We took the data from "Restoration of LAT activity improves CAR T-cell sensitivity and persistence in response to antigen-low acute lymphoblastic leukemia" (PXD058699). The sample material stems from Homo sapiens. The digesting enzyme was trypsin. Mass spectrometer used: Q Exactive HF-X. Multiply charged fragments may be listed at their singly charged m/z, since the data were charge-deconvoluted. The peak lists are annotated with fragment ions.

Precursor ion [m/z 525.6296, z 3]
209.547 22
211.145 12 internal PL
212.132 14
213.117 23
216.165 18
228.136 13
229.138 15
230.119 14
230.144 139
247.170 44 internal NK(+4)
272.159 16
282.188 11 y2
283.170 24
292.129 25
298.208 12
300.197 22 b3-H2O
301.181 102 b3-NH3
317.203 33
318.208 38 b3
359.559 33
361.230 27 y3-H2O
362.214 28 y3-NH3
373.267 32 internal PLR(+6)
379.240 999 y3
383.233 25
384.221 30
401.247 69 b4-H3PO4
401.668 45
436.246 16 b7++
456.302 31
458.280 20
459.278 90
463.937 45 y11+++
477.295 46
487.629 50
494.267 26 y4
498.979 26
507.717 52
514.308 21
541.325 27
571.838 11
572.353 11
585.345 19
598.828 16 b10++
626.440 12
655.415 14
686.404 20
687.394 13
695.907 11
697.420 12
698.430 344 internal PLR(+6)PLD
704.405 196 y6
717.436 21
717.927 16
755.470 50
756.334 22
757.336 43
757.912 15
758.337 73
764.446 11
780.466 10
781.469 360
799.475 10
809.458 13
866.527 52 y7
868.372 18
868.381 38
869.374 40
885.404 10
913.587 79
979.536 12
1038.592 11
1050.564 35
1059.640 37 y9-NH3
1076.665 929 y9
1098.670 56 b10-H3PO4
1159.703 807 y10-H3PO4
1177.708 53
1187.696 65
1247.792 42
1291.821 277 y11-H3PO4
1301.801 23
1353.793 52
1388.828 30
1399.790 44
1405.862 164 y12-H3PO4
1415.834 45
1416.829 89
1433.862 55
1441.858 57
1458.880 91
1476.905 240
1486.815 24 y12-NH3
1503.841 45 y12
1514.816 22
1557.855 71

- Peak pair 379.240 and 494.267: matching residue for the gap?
  It works out to 115.027, which fits aspartate (D) (residue mass 115.027).

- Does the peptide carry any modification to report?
  Yes. Modification list: a SILAC label on K3, phosphorylation on T4, a heavy SILAC label on R7 and a heavy SILAC label on R13.

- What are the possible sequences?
  ANK(+4)T(ph)PLR(+6)PLDPTR(+6)
Match probability: 99%
Alternatives: nothing close